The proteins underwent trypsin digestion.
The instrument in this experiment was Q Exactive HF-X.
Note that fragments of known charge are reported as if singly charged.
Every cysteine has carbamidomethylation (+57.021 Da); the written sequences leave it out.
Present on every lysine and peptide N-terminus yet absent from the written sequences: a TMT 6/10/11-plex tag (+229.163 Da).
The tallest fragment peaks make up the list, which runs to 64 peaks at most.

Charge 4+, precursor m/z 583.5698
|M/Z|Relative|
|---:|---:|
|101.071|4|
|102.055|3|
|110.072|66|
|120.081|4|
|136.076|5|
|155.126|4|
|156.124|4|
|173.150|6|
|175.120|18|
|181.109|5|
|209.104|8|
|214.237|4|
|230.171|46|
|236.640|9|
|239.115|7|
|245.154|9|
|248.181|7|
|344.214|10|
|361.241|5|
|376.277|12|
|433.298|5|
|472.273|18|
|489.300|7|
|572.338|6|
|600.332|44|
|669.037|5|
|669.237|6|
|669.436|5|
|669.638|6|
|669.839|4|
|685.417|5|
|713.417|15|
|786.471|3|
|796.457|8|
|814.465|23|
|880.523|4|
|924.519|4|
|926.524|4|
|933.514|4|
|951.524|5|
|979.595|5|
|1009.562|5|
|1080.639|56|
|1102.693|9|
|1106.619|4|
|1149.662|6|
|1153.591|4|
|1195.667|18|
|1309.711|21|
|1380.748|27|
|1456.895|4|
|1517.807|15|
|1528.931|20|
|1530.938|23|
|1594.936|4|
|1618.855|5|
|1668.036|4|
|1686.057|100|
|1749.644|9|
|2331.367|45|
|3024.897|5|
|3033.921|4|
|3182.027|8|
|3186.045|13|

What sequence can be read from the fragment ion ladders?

The neutral mass calculated from the precursor m/z 583.5698 and charge 4+ is 2330.250 Da.

y-ion series, C-terminus onward, starting at 19.018 (water plus a proton):
y1 175.120: +156.102 = R
y? 880.523: +705.403 = a gap, left open
y? 979.595: +99.072 = V
y? 1080.639: +101.044 = T
y? 1195.667: +115.028 = a mass that would fit D
y? 1309.711: +114.044 = N
y? 1380.748: +71.037 = A
y? 1517.807: +137.059 = H
y? 1618.855: +101.048 = T
The last y ion falls 712.40 short of MH+, which corresponds to a gap, left open

For the b series, read from the N-terminus and start from a proton (1.007):
b1 344.214: +343.207 = N with the terminal +229.16
b2 472.273: +128.059 = Q
b3 600.332: +128.059 = Q
b4 713.417: +113.085 = L/I
b5 814.465: +101.048 = T
b6 951.524: +137.059 = H

What the steps support is NQQLTHAN<gap 115.028>TV<gap 705.403>R; they leave the rest open. Read L as L or I.

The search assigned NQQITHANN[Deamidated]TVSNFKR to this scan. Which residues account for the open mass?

115.028 Da is N[Deamidated], whose residues add up to 115.027.
705.403 Da is SNFK[TMT6plex], whose residues add up to 705.401.
Its calculated mass is 2330.250 Da, and the precursor gives 2330.250.

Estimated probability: 99%
Assigned peaks: 101.071 (immonium Q), 110.072 (immonium H), 120.081 (immonium F), 175.120 (y1), 181.109 (HA-CO internal), 209.104 (HA internal), 230.171 (intact tag), 239.115 (TH internal), 344.214 (b1), 472.273 (b2), 572.338 (a3), 600.332 (b3), 685.417 (a4), 713.417 (b4), 786.471 (a5), 796.457 (b5-H2O), 814.465 (b5), 880.523 (y5), 933.514 (b6-H2O), 951.524 (b6), 979.595 (y6), 1080.639 (y7), 1195.667 (y8), 1309.711 (y9), 1380.748 (y10), 1517.807 (y11), 1618.855 (y12)